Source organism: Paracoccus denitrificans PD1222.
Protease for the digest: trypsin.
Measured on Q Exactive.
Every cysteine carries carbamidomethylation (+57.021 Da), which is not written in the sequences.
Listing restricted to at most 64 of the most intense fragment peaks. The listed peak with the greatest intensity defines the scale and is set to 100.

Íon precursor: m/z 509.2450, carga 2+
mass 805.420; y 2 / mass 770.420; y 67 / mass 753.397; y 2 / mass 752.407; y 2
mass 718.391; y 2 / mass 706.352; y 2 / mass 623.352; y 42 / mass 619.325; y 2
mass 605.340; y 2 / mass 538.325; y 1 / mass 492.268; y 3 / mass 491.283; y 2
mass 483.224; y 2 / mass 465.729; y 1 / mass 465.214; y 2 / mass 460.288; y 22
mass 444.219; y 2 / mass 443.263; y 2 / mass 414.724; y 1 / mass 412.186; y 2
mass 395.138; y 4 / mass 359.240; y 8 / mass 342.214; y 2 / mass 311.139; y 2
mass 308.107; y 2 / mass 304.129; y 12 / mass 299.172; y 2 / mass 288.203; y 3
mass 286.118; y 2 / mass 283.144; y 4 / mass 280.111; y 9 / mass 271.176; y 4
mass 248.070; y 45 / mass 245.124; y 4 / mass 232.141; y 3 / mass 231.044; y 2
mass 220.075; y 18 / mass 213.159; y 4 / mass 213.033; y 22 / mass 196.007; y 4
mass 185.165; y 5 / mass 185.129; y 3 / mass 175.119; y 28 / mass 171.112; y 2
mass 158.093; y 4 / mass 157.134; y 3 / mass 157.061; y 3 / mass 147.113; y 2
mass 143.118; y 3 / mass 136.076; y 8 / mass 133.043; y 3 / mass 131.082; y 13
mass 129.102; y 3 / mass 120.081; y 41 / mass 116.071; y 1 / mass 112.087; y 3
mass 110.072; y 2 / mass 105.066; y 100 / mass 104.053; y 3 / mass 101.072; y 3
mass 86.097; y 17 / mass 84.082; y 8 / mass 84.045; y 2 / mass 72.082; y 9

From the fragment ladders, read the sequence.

Precursor (2+) at m/z 509.2450: neutral mass 1016.475 Da.

Starting from water plus a proton (19.018), the y series reads from the C-terminus:
y1 175.119: +156.101 = R
y2 288.203: +113.084 = L/I
y3 359.240: +71.037 = A
y4 460.288: +101.048 = T
y5 623.352: +163.064 = Y
y6 770.420: +147.068 = F
Beyond the last y ion, up to the whole peptide (MH+): 247.06 = a gap (could be C(+57.02) + S, in either order)

b series | from N-terminus | start H+ (1.007):
b2 248.070: +247.063 = a gap (could be C(+57.02) + S, in either order)
b3 395.138: +147.068 = F

The steps fix <gap 247.063>FYTALR, where a mass stands for residues that they leave open. Any L could be I.

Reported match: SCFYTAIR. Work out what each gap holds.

The gap of 247.063 is SC(cam), calculated 247.063.
Peptide mass: 1016.475 Da (calculated).

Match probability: 95%
Peaks accounted for: L/I immonium 86.10 | R-NH3 immonium 112.09 | F immonium 120.08 | C(cam) immonium 133.04 | Y immonium 136.08 | int AI-CO 157.13 | y1-NH3 158.09 | y1 175.12 | int AI 185.13 | a2 220.08 | b2 248.07 | y2-NH3 271.18 | int CF-CO 280.11 | int FY-CO 283.14 | y2 288.20 | int CF 308.11 | int FY 311.14 | y3-NH3 342.21 | y3 359.24 | b3 395.14 | int FYT 412.19 | y4-NH3 443.26 | y4 460.29 | y7 2+ 465.73 | int FYTA 483.22 | y5-H2O 605.34 | y5 623.35 | y6-H2O 752.41 | y6-NH3 753.40 | y6 770.42